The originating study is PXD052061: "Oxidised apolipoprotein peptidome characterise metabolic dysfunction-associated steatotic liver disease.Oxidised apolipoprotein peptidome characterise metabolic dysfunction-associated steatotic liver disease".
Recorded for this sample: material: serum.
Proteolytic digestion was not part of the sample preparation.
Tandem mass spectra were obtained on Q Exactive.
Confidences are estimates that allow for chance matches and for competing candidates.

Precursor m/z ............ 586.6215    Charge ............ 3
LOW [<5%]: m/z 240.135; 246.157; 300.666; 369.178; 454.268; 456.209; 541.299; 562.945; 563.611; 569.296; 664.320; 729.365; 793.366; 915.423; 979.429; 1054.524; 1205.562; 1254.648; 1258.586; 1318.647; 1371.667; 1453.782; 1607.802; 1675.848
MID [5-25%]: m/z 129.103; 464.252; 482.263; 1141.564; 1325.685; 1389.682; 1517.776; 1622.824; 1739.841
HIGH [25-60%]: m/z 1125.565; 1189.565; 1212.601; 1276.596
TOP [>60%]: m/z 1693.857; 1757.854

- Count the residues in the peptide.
  Length: 15 residues.

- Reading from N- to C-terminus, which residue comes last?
  The residue is alanine (A).

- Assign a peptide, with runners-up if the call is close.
  [Gln->pyro-Glu]-QEKLSPLGEEM[Oxidation]RDRA
Estimated probability: 0.99

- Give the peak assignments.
  y2 246.157, b3 369.178, a4 454.268, b4-H2O 464.252, b4 482.263, a5 541.299, b5 569.296, y5 664.320, y6-CH4SO 729.365, y6 793.366, y8 979.429, y10-CH4SO 1125.565, y10 1189.565, y11-CH4SO 1212.601, y11-H2O 1258.586, y11 1276.596, y12-CH4SO 1325.685, y12-H2O 1371.667, y12 1389.682, y13-CH4SO 1453.782, y13 1517.776, parent 1757.854